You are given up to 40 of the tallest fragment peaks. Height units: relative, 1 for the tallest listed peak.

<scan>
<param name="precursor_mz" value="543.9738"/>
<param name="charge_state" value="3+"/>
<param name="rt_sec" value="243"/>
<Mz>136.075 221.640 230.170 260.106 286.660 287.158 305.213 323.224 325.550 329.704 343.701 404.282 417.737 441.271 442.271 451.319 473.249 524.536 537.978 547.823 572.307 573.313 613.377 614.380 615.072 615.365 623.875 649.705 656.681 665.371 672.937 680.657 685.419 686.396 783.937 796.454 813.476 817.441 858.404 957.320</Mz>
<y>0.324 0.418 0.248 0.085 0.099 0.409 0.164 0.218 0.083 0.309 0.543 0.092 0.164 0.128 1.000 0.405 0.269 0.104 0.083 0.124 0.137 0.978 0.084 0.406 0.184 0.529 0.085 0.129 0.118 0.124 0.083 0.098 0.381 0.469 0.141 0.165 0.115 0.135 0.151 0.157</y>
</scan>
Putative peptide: [+304.2071]-HMLMQAYK[+304.2071]
Confidence in the match: very high
Chemical formula: C61[13C]14H122N14[15N]4O17S2
Matched intensity: 63%
Cleavages seen: 7 of 7
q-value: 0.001
Protein: LanC-like protein 2 (LANCL2, Q9NS86)
Protein's organism: Homo sapiens
Precursor neutral mass: 1628.900 Da
Specificity: one end was not made by the enzyme
Peak annotations: 442.271 b_1+ | 573.313 b_2+ | 343.701 b_3++ | 686.396 b_3+ | 221.640 b_1++ | 287.158 b_2++ | 614.380 y_2+ | 451.319 y_1+ | 685.419 y_3+ | 136.075 immonium Y | 473.249 b_5++ | 796.454 y_4-NH3+ | 305.213 whole tag | 817.441 b_4+ | 813.476 y_4+ | 260.106 int. MQ

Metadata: The sample material stems from Homo sapiens. Recorded for this sample: run type: fraction series; material: spinal cord tissue; extract: high-pH reversed-phase peptide fraction; fraction: 28. The sample was digested using trypsin. Note that the data were acquired on Orbitrap Astral with HCD fragmentation.